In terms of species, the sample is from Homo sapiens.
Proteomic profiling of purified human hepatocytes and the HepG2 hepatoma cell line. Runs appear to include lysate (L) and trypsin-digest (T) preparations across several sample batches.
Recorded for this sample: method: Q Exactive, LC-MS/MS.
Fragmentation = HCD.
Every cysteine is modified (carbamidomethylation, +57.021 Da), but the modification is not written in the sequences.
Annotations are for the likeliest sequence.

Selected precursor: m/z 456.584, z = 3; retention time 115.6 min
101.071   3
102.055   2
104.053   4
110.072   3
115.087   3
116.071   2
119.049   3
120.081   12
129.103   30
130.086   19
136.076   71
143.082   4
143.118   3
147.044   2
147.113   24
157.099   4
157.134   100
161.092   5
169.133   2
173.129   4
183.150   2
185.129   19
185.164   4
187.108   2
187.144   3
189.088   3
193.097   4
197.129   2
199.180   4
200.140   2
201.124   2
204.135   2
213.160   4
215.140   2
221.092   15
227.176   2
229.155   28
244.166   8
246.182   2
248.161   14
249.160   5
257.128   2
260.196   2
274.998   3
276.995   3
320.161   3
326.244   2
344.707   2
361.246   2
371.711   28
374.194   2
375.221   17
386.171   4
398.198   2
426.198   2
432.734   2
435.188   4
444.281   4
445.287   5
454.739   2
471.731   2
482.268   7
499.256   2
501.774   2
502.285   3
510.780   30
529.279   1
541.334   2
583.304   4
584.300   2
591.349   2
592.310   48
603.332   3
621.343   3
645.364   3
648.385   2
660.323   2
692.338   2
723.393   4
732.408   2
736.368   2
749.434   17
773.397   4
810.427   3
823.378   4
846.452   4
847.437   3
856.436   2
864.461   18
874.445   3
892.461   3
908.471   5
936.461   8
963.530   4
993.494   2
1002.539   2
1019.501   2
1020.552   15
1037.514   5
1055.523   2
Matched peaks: y1+ +K 147.113, y2+ +T 248.161, y3+ +L 361.246, y5+ +RM 648.385, y6+ +T 749.434, y6++ 375.221, y7+ +D 864.461, y7++ 432.734, y8+ +V 963.530, y8++ 482.268, y9+ +G 1020.552, y9++ 510.780, y10++ +Y 592.310, b2+ +AI 185.129, y1-H2O+ 129.103, y1-NH3+ 130.086, y2-NH3++ 116.071, y6-NH3+ 732.408, y7-H2O+ 846.452, y7-NH3+ 847.437, y9-H2O+ 1002.539, y9-H2O++ 501.774, y10-H2O++ 583.304, a2+ 157.134, GV internal 157.099, LT-CO internal 187.144, YG-CO internal 193.097, LT-H2O internal 197.129, LT internal 215.140, YG internal 221.092, YGV internal 320.161, YGVD internal 435.188, TRML internal 502.285, Imm-M 104.053, Imm-Y 136.076
Top hit: AIYGVDTRMLTK (near certain, 99%)
Mods: none; Calculated monoisotopic mass: 1366.7279 Da; Intensity explained: 67%; Bonds covered: 9 of 11; Taxon: Homo sapiens; Observed mass: 1366.730 Da